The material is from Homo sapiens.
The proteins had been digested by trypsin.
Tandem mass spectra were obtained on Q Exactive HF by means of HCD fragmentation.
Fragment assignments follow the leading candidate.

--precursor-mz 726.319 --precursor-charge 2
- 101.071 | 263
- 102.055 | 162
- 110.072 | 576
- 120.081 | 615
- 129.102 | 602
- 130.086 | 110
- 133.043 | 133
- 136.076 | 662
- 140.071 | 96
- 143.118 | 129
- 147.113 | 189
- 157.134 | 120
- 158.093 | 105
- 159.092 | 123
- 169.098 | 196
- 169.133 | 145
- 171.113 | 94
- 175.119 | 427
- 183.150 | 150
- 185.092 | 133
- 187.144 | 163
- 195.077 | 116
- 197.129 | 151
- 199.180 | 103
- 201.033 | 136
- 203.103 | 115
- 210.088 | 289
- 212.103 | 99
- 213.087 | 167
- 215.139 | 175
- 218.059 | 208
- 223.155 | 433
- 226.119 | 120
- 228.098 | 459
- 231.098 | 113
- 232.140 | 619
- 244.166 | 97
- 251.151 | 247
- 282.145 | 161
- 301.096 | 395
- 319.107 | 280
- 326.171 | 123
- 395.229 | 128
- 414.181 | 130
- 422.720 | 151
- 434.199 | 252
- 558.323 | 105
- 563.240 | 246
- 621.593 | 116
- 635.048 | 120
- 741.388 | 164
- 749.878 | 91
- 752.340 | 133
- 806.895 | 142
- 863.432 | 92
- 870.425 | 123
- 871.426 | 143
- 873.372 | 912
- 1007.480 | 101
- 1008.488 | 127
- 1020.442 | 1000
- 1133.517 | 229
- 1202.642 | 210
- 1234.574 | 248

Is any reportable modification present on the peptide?
Yes, it is modified: carbamidomethylation on C2.

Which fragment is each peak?
| m/z | ion |
|---|---|
| 175.119 | y1 |
| 232.140 | y2 |
| 434.199 | y4 |
| 563.240 | y5 |
| 873.372 | y7 |
| 1020.442 | y8 |
| 1133.517 | y9 |
| 1234.574 | y10 |
| 218.059 | b2 |
| 319.107 | b3 |
| 158.093 | y1-NH3 |
| 301.096 | b3-H2O |
| 414.181 | b4-H2O |
| 187.144 | internal TL-CO |
| 197.129 | internal TL-H2O |
| 215.139 | internal TL |
| 102.055 | immonium E |
| 120.081 | immonium F |
| 133.043 | immonium C(cam) |
| 136.076 | immonium Y |

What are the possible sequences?
#1 GC(+57.02)TLFFYESDGR, 0.99

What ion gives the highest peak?
Peak m/z 1020.442 -> y8: the last 8 residues (FFYESDGR), charge 1+.

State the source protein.
Rho guanine nucleotide exchange factor TIAM1 (TIAM1, Q13009), residues 471 to 482.

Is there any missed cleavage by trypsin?
Zero missed sites.